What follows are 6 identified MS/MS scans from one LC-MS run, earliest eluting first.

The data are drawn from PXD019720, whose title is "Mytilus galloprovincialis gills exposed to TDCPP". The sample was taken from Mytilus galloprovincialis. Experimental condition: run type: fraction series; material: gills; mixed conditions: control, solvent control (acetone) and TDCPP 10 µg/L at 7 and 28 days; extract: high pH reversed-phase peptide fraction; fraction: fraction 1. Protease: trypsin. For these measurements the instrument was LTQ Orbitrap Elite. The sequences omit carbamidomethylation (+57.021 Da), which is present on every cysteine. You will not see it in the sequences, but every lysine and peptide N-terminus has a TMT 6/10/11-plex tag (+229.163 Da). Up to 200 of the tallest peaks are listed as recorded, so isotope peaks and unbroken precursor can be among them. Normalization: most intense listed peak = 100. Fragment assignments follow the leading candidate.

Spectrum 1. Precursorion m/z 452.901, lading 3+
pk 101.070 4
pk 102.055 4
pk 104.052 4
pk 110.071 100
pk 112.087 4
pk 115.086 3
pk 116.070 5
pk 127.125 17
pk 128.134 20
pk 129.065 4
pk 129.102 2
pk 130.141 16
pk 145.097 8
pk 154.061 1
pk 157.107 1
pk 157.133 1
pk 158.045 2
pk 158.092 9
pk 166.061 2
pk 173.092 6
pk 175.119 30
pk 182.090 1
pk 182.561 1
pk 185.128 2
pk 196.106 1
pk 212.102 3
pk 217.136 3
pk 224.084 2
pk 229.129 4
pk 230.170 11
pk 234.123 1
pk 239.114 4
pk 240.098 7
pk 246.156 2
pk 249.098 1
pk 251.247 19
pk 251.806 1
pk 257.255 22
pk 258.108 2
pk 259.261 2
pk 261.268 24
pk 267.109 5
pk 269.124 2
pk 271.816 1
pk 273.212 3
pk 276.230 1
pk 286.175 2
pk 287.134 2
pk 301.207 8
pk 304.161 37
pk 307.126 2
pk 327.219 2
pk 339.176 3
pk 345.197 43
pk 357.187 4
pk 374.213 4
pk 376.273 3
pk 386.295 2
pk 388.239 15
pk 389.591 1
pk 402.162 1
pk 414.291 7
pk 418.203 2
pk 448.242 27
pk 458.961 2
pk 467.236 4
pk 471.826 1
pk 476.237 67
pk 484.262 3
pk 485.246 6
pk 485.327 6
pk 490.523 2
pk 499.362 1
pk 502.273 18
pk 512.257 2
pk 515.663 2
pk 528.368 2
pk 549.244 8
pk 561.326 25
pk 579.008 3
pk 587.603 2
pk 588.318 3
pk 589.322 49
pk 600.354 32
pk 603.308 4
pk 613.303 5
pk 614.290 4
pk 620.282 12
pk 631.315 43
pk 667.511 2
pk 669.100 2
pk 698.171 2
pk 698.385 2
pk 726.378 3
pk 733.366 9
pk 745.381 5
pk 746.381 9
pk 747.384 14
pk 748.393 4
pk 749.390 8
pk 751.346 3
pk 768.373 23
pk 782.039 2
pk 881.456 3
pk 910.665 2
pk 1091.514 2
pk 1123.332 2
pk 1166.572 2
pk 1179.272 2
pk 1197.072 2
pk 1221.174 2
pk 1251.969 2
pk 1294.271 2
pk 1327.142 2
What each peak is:
175.119 → y1
246.156 → y2
374.213 → y3
502.273 → y4
631.315 → y5
768.373 → y6
881.456 → y7
345.197 → b1
476.237 → b2
589.322 → b3
726.378 → b4
157.107 → y1-H2O
158.092 → y1-NH3
229.129 → y2-NH3
357.187 → y3-NH3
484.262 → y4-H2O
485.246 → y4-NH3
613.303 → y5-H2O
614.290 → y5-NH3
751.346 → y6-NH3
448.242 → a2
561.326 → a3
698.385 → a4
239.114 → int. HE-CO
240.098 → int. EQ-H2O
249.098 → int. HE-H2O
258.108 → int. EQ
267.109 → int. HE
101.070 → immonium Q
102.055 → immonium E
104.052 → immonium M
110.071 → immonium H
112.087 → immonium R-NH3
230.170 → whole tag
127.125 → reporter
128.134 → reporter
130.141 → reporter
ID: DMIHEQQAR
Match confidence: 99%
Modified residues: only the fixed ones
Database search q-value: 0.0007

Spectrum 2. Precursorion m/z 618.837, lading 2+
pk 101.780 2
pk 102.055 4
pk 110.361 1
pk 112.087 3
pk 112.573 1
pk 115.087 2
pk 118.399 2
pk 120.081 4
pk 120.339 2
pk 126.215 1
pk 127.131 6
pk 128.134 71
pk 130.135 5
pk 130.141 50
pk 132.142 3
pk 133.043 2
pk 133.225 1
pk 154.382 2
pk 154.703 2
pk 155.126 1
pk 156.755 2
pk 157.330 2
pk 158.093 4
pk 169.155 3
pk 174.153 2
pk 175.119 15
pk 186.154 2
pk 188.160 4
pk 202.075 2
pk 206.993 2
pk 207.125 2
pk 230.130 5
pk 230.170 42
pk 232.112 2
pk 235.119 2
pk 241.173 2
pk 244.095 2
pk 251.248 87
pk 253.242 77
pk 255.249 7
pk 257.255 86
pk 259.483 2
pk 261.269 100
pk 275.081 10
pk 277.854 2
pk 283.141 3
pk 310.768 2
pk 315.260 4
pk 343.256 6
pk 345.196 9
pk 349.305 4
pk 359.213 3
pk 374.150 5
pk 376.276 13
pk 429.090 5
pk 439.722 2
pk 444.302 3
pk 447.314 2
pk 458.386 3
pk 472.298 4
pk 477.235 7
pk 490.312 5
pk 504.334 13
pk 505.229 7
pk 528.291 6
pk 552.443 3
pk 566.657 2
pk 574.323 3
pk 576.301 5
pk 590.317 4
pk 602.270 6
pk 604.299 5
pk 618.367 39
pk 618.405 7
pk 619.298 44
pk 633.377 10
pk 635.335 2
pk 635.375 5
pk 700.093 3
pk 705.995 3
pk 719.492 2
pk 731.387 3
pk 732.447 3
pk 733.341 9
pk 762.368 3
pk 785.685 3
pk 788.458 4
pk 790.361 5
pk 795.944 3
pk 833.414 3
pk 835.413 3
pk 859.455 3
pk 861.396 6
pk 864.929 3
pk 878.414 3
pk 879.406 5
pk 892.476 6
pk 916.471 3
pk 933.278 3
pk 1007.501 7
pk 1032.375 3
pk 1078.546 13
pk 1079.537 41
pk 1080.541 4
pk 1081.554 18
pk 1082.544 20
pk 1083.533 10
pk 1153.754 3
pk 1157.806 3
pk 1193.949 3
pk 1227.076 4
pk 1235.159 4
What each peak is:
376.276 → y1
447.314 → y2
504.334 → y3
633.377 → y4
732.447 → y5
892.476 → y6
345.196 → b1
505.229 → b2
604.299 → b3
733.341 → b4
790.361 → b5
861.396 → b6
477.235 → a2
576.301 → a3
762.368 → a5
102.055 → immonium E
133.043 → immonium C(cam)
230.170 → whole tag
127.131 → reporter
128.134 → reporter
130.135 → reporter
130.141 → reporter
ID: DCVEGAK
Match confidence: 90%
Modified residues: only the fixed ones
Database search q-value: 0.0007

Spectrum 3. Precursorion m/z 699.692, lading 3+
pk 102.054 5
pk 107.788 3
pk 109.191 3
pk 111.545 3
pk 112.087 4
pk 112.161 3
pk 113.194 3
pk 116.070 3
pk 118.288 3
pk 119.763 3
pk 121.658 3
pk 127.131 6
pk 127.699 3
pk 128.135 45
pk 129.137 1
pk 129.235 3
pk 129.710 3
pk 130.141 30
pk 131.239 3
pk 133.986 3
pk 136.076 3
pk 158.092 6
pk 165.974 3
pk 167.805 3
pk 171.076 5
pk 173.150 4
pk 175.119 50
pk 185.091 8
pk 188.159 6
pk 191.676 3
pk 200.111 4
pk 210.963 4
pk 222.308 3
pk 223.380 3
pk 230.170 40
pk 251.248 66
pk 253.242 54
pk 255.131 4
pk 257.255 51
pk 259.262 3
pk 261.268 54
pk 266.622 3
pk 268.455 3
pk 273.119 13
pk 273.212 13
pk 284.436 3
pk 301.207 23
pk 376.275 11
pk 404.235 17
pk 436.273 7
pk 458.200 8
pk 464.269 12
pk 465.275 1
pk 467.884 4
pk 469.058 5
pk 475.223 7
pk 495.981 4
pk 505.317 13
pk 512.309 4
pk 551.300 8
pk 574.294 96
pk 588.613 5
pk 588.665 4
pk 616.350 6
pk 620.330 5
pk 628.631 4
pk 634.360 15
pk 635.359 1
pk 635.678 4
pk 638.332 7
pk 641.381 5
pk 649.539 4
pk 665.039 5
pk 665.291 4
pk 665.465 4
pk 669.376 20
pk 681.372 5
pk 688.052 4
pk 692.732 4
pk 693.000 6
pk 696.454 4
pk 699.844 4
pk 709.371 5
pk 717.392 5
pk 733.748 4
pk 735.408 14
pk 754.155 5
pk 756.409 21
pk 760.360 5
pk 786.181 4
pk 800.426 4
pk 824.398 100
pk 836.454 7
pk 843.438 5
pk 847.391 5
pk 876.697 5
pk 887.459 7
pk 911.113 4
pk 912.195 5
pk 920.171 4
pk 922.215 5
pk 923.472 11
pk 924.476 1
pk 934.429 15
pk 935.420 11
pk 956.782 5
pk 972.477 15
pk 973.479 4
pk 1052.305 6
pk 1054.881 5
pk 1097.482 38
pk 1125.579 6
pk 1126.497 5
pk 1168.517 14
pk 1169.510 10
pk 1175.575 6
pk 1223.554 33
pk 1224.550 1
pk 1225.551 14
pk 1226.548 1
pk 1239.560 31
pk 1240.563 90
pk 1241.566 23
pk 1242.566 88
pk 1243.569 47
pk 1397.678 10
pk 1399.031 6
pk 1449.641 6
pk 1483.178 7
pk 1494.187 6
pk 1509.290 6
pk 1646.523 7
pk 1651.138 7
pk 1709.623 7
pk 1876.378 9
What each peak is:
376.275 → y1
505.317 → y2
634.360 → y3
735.408 → y4
836.454 → y5
1125.579 → y8
404.235 → b2
669.376 → b5
756.409 → b6
843.438 → b7
972.477 → b8
616.350 → y3-H2O
717.392 → y4-H2O
641.381 → a5
102.054 → immonium E
230.170 → whole tag
127.131 → reporter
128.135 → reporter
129.137 → reporter
130.141 → reporter
635.359 → y3 M+1
973.479 → b8 M+1
ID: SSPPASSETTSTTEEK
Match confidence: 90%
Modified residues: only the fixed ones
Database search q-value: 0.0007

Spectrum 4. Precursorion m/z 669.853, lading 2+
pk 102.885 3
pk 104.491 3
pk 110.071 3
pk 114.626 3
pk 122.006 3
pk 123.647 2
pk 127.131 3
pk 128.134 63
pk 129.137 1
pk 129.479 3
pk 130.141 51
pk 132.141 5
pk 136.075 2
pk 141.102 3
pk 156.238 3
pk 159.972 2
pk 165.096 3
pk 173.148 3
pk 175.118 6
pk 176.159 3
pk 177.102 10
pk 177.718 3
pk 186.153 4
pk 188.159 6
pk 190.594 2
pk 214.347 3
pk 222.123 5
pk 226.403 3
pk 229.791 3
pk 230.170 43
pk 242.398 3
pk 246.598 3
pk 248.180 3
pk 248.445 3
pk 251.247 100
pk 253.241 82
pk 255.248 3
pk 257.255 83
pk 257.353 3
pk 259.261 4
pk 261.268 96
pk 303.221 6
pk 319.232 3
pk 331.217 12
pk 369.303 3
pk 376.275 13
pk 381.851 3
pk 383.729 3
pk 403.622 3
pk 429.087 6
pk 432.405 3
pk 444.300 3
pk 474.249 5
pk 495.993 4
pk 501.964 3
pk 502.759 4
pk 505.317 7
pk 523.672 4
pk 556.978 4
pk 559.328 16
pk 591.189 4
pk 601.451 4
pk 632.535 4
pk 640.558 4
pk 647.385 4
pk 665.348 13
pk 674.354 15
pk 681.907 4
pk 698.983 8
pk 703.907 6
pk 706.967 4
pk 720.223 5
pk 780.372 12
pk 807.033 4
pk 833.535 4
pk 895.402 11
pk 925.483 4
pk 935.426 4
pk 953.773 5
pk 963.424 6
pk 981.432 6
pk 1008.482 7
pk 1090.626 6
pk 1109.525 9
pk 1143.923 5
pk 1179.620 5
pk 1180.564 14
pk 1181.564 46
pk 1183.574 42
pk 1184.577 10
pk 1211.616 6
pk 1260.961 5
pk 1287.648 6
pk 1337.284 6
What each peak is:
376.275 → y1
505.317 → y2
665.348 → y3
780.372 → y4
895.402 → y5
1008.482 → y6
331.217 → b1
444.300 → b2
559.328 → b3
674.354 → b4
963.424 → b6
303.221 → a1
935.426 → a6
230.170 → whole tag
127.131 → reporter
128.134 → reporter
129.137 → reporter
130.141 → reporter
ID: TLDDCEK
Match confidence: 90%
Modified residues: only the fixed ones
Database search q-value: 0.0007

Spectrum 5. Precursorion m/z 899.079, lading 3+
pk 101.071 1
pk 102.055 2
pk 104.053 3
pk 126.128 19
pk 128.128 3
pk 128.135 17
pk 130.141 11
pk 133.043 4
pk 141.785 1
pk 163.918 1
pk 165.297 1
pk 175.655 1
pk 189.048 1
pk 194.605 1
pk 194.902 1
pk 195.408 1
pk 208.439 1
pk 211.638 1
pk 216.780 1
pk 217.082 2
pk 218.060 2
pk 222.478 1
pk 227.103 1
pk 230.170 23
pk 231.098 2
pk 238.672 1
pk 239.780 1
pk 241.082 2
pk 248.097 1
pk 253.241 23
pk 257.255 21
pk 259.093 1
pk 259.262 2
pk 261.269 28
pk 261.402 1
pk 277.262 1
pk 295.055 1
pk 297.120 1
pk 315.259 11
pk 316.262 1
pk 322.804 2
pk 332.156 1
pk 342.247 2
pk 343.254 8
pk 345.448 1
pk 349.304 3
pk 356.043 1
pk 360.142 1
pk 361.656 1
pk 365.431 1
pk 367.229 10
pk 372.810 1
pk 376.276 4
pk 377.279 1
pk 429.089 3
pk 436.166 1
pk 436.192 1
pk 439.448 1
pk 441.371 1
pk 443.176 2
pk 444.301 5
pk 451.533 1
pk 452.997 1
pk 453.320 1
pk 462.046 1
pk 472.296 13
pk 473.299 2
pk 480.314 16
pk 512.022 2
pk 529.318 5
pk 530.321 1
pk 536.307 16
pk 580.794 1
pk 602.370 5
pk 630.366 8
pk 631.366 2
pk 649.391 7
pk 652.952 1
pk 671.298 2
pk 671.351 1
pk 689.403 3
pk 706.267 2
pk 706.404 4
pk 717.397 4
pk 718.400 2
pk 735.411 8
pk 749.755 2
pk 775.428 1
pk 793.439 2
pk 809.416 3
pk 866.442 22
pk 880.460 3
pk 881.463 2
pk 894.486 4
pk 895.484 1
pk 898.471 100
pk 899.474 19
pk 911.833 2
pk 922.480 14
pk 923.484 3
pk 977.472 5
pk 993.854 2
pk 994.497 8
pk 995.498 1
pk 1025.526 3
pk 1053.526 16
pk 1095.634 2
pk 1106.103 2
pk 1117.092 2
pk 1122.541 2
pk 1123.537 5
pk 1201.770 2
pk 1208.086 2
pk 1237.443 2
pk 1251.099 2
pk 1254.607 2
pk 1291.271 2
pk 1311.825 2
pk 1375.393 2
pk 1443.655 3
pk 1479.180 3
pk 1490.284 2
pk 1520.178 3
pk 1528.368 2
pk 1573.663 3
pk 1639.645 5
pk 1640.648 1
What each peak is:
376.276 → y1
536.307 → y2
649.391 → y3
809.416 → y4
866.442 → y5
994.497 → y6
1123.537 → y7
367.229 → b1
480.314 → b2
706.404 → b4
793.439 → b5
922.480 → b6
1053.526 → b7
1443.655 → b10
977.472 → y6-NH3
775.428 → b5-H2O
894.486 → a6
1025.526 → a7
360.142 → int. TEE
443.176 → int. PESE
101.071 → immonium Q
102.055 → immonium E
104.053 → immonium M
133.043 → immonium C(cam)
230.170 → whole tag
126.128 → reporter
128.128 → reporter
128.135 → reporter
130.141 → reporter
377.279 → y1 M+1
895.484 → a6 M+1
923.484 → b6 M+1
995.498 → y6 M+1
ID: HLPESEMCTEEEQGCICK
Match confidence: 99%
Modified residues: only the fixed ones
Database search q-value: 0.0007

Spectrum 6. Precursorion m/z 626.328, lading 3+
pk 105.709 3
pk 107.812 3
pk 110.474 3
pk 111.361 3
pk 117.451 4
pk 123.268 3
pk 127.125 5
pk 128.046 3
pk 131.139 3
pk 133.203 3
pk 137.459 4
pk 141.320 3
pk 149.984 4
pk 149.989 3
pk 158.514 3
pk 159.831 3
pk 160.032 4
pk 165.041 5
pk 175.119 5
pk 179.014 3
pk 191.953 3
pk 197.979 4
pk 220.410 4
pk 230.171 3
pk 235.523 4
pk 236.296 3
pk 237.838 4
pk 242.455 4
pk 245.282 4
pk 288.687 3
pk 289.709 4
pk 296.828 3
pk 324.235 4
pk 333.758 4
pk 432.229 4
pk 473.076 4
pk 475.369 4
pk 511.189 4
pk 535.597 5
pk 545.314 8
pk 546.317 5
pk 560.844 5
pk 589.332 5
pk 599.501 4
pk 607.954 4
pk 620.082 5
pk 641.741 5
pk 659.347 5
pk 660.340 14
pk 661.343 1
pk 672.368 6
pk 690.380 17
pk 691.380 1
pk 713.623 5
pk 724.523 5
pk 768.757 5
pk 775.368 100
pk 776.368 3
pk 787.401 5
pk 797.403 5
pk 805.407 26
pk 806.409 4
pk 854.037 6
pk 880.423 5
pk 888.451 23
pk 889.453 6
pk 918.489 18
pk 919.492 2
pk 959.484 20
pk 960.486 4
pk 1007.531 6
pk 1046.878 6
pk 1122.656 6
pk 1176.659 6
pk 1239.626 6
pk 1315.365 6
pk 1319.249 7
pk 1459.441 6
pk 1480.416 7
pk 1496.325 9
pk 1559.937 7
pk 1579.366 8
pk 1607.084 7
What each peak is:
175.119 → y1
589.332 → y5
690.380 → y6
805.407 → y7
918.489 → y8
432.229 → b2
545.314 → b3
660.340 → b4
775.368 → b5
888.451 → b6
959.484 → b7
672.368 → y6-H2O
787.401 → y7-H2O
230.171 → whole tag
127.125 → reporter
131.139 → reporter
546.317 → b3 M+1
661.343 → b4 M+1
691.380 → y6 M+1
776.368 → b5 M+1
806.409 → y7 M+1
889.453 → b6 M+1
919.492 → y8 M+1
960.486 → b7 M+1
ID: DSLDDLALDTTLAER
Match confidence: 99%
Modified residues: only the fixed ones
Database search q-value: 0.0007